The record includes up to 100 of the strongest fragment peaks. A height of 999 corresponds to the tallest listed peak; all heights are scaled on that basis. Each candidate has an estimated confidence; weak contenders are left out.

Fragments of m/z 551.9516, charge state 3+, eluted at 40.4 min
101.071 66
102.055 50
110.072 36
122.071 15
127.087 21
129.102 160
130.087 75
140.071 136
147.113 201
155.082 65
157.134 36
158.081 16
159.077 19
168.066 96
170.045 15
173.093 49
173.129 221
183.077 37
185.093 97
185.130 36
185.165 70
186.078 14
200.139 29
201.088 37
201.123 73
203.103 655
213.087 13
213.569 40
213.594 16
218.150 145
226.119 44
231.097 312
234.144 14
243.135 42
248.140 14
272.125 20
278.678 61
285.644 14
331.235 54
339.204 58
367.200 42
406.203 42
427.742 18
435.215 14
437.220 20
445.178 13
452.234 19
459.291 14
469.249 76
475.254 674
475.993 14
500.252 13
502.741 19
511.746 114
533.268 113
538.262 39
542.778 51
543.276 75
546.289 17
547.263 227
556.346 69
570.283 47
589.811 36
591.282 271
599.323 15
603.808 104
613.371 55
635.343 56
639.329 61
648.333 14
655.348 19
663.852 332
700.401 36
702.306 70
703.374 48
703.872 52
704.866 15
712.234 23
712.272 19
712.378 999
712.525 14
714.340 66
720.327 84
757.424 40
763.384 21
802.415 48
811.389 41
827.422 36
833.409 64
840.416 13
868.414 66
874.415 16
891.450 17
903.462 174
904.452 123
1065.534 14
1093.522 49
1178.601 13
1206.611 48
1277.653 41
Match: TEPGARMGPGSGPGALAK (prob. 99%)
Precursor error: +1.5 ppm | Bond coverage: 12 of 17 | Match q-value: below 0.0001 | Protein: Protein bassoon (Bsn, O88737) | Observed mass: 1652.833 Da | Residues whose order the peaks leave open: T1-E2, A5-G8, G14-A15
Fragment annotation: y1 147.113, y2 218.150, y3 331.235, y5 459.291, y6 556.346, y6(2+) 278.678, y7 613.371, y8 700.401, y9 757.424, y10(2+) 427.742, y14(2+) 635.343, y15(2+) 663.852, y16(2+) 712.378, y16(3+) 475.254, b2 231.097, y1-18 129.102, y1-17 130.087, y2-18 200.139, y2-17 201.123, y16-18(2+) 703.374, y16-17(2+) 703.872, b2-18 213.087, a2 203.103, parent(2+) 827.422, internal PG-28 127.087, internal PG 155.082, internal AL-28 157.134, internal AL 185.130, internal PGA 226.119, internal PGAL 339.204, internal PGARMG 570.283, imm. E 102.055
Another precursor seems to contribute: EAALEPSMEK, 2+, precursor 552.77. Ions: b2 201.088, b3 272.125, y5 591.282, y6 720.327, y7 833.409, y8 904.452

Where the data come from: Taxonomy: Mus musculus. Conditions of this sample: strain: C57BL/10J; extract: SDS lysate, MED FASP LysC and trypsin digest. Digestion enzyme: trypsin. Fragmentation: HCD; instrument: Q Exactive HF.